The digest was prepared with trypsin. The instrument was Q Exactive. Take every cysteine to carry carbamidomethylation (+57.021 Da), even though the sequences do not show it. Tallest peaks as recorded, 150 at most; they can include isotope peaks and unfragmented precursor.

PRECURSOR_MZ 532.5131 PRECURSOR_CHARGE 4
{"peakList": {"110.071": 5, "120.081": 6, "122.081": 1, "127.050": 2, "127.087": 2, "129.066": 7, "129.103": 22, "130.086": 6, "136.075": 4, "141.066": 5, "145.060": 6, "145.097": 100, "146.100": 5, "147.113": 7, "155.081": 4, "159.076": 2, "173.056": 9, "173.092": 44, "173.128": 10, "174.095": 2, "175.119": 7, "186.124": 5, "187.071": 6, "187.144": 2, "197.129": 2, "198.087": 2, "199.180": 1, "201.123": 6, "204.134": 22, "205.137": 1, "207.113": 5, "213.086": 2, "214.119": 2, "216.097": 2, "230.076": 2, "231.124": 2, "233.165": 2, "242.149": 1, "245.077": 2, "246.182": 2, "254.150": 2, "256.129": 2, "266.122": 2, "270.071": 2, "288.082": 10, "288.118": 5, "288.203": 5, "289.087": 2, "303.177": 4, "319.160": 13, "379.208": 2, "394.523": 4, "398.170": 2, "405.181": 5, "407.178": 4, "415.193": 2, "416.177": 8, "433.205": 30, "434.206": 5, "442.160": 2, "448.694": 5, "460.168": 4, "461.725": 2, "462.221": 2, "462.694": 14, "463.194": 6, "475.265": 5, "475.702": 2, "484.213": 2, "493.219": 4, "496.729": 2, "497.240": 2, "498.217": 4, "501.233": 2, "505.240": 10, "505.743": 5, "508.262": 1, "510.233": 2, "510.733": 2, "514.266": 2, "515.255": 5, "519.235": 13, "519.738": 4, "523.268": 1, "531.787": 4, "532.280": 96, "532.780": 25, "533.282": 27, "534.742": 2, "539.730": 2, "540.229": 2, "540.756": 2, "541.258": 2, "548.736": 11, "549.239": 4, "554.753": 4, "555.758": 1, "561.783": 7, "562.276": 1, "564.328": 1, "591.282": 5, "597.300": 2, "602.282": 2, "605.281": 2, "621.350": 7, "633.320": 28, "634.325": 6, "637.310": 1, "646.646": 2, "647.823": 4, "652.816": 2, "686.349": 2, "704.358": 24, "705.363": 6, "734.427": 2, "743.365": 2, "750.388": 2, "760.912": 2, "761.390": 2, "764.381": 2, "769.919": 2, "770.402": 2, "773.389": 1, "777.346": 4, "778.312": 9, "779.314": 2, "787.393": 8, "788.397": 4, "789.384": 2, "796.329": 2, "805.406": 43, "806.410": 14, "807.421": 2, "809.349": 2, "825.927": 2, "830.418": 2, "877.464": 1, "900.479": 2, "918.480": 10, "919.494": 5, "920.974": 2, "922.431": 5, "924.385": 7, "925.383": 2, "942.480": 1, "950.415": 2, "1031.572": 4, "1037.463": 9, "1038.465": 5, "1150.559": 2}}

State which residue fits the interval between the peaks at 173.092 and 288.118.
Difference 115.026, in line with aspartate (D) (residue mass 115.027).

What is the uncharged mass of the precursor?
The calculation (m/z − 1.00728) × 4 returns 2126.023 Da.

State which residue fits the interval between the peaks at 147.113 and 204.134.
Between the peaks lies a gap of 57.021, matching glycine (G), for which the residue mass is 57.021.

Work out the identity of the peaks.
mz,ion
147.113,y1 +K
204.134,y2 +G
319.160,y3 +D
433.205,y4 +N
633.320,y6 +TV
704.358,y7 +A
805.406,y8 +T
1031.572,y10 +LI
769.919,y15(2+)
173.092,b2 +TA
288.118,b3 +D
460.168,b5 +GD
416.177,b9(2+)
548.736,b11(2+) +HQ
605.281,b12(2+) +L
129.103,y1-18
130.086,y1-17
186.124,y2-18
415.193,y4-18
514.266,y5-18
686.349,y7-18
787.393,y8-18
900.479,y9-18
760.912,y15-18(2+)
825.927,y16-17(2+)
155.081,b2-18
442.160,b5-18
475.702,b10-18(2+)
539.730,b11-18(2+)
540.229,b11-17(2+)
652.816,b13-18(2+)
789.384,b16-18(2+)
145.097,a2
145.060,internal DG-28
159.076,internal AD-28
173.056,internal DG
173.128,internal TV-28
187.071,internal AD
201.123,internal TV
214.119,internal VN
230.076,internal ND
242.149,internal QL
245.077,internal DE
288.082,internal DGD
379.208,internal HQL
110.071,imm(H)
146.100,a2 M+1
174.095,b2 M+1
205.137,y2 M+1
289.087,internal DGD M+1
434.206,y4 M+1
549.239,b11(2+) M+1
634.325,y6 M+1
705.363,y7 M+1
788.397,y8-18 M+1
806.410,y8 M+1
807.421,y8 M+2

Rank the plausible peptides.
TADGDEGGKHQLITATVNDGK, 0.99

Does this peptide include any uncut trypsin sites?
Missed cleavages: 1; C-terminal to K9.